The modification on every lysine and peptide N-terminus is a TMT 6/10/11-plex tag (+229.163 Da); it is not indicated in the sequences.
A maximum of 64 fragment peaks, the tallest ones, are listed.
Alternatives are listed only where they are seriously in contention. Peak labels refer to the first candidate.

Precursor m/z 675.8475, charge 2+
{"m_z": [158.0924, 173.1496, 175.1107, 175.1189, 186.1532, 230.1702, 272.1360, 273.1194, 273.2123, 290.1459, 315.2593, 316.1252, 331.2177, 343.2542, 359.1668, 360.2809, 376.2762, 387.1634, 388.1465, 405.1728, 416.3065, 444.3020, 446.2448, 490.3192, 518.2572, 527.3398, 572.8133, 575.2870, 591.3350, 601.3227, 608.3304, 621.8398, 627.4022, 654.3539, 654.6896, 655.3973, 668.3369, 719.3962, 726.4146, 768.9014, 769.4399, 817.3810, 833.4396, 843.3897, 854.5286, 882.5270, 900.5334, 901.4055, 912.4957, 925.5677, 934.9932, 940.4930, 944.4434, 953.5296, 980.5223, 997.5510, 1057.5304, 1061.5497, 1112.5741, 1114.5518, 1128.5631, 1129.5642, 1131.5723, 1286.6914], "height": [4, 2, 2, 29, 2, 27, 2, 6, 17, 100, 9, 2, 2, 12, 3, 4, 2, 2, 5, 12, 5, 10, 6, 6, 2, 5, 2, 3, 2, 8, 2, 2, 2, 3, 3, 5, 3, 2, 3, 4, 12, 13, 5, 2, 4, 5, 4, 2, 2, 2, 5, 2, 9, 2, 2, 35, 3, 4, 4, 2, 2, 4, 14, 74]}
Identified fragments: 175.1189 is y1, 290.1459 is y2, 405.1728 is y3, 518.2572 is y4, 343.2542 is b1, 444.3020 is b2, 591.3350 is b3, 719.3962 is b4, 833.4396 is b5, 1061.5497 is b7, 158.0924 is y1-NH3, 272.1360 is y2-H2O, 273.1194 is y2-NH3, 387.1634 is y3-H2O, 388.1465 is y3-NH3, 843.3897 is y7-CH4SO, 944.4434 is y8-CH4SO, 527.3398 is b3-CH4SO, 655.3973 is b4-CH4SO, 769.4399 is b5-CH4SO, 882.5270 is b6-CH4SO, 997.5510 is b7-CH4SO, 1112.5741 is b8-CH4SO, 315.2593 is a1, 416.3065 is a2, 230.1702 is tag ion
Rank 1: LTM(+15.99)QNLN(+0.98)DR
Est. probability: 50%
Not ruled out: ITM(+15.99)QNLN(+0.98)DR, 50%
I/L variants: identical fragment masses.
Observed mass: 1349.680 Da

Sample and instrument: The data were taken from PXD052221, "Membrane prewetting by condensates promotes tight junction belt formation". Species sampled: Canis lupus familiaris. Enzyme: trypsin. The instrument in this experiment was Orbitrap Fusion Lumos.